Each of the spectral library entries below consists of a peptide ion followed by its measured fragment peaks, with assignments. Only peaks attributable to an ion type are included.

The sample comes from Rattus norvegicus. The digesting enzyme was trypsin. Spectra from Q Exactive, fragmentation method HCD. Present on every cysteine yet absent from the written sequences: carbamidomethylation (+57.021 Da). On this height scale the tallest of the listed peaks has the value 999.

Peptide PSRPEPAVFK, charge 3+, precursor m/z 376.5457
[147.113,999] y1
[169.097,204] int. PA
[197.128,247] y3++
[244.140,100] int. SR
[268.165,132] int. PAV
[284.147,135] b5++
[294.181,687] y2
[332.674,218] b6++
[341.192,144] b3
[368.194,183] b7++
[393.250,121] y3
[470.235,297] int. SRPE
[515.787,298] y9++
[539.293,110] a5
[561.338,173] y5
[567.289,465] b5
[707.386,168] a7
[735.377,823] b7
[806.451,288] a8
[834.447,297] b8
Probability correct: 0.99